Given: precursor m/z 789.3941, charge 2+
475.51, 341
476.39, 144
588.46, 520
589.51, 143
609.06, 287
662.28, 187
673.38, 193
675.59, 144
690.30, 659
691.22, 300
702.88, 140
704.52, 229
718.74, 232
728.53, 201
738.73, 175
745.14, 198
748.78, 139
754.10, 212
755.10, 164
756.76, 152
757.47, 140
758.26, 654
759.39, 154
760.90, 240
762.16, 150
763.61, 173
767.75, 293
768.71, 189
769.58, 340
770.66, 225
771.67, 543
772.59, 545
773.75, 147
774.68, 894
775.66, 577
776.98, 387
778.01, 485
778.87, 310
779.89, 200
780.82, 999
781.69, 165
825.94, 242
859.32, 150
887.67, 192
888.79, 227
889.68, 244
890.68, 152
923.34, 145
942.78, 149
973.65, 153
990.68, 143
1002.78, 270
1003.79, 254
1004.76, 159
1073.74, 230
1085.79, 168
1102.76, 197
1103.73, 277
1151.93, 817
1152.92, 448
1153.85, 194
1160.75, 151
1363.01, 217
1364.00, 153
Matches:
1. SQSN(+0.98)SADISVLTAQR: 65%
2. SQ(+0.98)SNSADISVLTAQR: 30%
Organism: Selaginella moellendorffii | Observed mass: 1576.774 Da
Peak assignments, taking the likeliest candidate: 475.51 = y4, 476.39 = y4 isotope, 588.46 = y5, 589.51 = y5 isotope, 673.38 = b7-H2O, 774.68 = y7, 775.66 = y7 isotope, 780.82 = parent-H2O 2+, 887.67 = y8, 973.65 = b10-NH3, 990.68 = b10, 1002.78 = y9, 1073.74 = y10, 1085.79 = b11-H2O, 1103.73 = b11, 1160.75 = y11, 1363.01 = y13, 1364.00 = y13 isotope

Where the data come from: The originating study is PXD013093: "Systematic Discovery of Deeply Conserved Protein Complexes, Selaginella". Sample origin: Selaginella moellendorffii. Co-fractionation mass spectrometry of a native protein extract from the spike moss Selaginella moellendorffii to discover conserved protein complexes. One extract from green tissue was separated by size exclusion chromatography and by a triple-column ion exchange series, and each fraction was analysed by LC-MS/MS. Recorded for this sample: run type: fraction series; material: green tissue; extract: native protein extract, size exclusion chromatography; fraction: SEC fraction 26. Digestion: trypsin. The spectra were recorded on Orbitrap Fusion Lumos. Fragments were measured at unit resolution, so match them within 0.5 m/z.